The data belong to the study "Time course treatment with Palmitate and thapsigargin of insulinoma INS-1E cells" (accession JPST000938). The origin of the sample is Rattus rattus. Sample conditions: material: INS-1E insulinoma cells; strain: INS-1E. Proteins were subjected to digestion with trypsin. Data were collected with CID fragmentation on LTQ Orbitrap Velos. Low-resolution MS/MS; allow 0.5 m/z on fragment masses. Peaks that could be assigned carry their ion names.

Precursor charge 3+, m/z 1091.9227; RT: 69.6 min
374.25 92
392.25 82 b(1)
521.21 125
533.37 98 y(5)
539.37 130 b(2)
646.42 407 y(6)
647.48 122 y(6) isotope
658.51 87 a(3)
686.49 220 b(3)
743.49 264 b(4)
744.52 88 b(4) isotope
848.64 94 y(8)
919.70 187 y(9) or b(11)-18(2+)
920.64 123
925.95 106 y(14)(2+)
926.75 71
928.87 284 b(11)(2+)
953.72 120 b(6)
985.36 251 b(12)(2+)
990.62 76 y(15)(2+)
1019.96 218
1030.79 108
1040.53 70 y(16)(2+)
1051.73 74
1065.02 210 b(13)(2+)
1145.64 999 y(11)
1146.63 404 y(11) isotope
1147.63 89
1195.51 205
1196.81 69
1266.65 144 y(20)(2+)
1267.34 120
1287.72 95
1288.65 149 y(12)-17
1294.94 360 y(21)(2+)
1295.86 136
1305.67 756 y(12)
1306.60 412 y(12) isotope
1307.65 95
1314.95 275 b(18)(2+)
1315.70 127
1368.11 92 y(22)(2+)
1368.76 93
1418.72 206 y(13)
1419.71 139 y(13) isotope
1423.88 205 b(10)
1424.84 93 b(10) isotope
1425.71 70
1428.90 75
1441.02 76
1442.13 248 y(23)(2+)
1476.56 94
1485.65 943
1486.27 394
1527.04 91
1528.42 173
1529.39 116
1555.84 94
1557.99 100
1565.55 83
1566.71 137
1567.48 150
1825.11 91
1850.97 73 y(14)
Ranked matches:
  (itraq8)-SFFGPLELVEK(itraq8)LC(cam)PEASDIATSVR (0.99)
PTMs: an iTRAQ 8-plex tag on the N-terminus, an iTRAQ 8-plex tag on K11 and carbamidomethylation on C13
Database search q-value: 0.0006
Precursor neutral mass: 3272.746 Da
Order not fixed by the main ion series: P5-L6, E7-L8, P14-A16, S17-D18, A20-R24